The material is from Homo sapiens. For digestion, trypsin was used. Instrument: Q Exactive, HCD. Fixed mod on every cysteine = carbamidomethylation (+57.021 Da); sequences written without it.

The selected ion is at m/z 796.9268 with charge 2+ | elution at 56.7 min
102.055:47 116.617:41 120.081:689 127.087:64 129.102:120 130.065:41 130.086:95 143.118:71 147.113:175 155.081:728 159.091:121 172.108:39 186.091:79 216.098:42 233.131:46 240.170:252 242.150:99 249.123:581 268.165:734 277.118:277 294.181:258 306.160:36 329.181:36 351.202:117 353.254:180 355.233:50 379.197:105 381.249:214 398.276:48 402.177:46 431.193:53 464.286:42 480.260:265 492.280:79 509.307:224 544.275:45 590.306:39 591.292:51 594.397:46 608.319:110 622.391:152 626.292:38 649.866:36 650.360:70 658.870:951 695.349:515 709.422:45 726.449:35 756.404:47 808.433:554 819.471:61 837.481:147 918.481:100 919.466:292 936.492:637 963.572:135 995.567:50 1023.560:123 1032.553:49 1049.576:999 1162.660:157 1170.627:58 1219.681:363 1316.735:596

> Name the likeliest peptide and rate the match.
FEPGILQLSQWFK
Posterior probability: 0.99

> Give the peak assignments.
immonium E (102.055), immonium F (120.081), internal PG-28 (127.087), y1-18 (129.102), y1-17 (130.086), y1 (147.113), internal PG (155.081), immonium W (159.091), internal SQ (216.098), internal LQ (242.150), a2 (249.123), internal PGI (268.165), b2 (277.118), y2 (294.181), internal QLS (329.181), internal ILQ (355.233), internal PGIL (381.249), internal SQW (402.177), b4 (431.193), y3 (480.260), internal PGILQ (509.307), b5 (544.275), y4-18 (590.306), y4-17 (591.292), y4 (608.319), internal PGILQL (622.391), y11-18(2+) (649.866), y11-17(2+) (650.360), y11(2+) (658.870), y5 (695.349), y6 (808.433), y7-18 (918.481), y7-17 (919.466), y7 (936.492), y8-17 (1032.553), y8 (1049.576), y9 (1162.660), y10 (1219.681), y11 (1316.735)

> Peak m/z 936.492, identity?
m/z 936.492 is due to y7, that is, the last 7 residues (QLSQWFK), charge 1+.

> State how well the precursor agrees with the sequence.
Theoretical m/z 796.9272; mass error -0.5 ppm.

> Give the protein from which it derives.
Prostaglandin reductase 2 (PTGR2, Q8N8N7), residues 296 to 308.

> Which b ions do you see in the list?
b2, b4 and b5.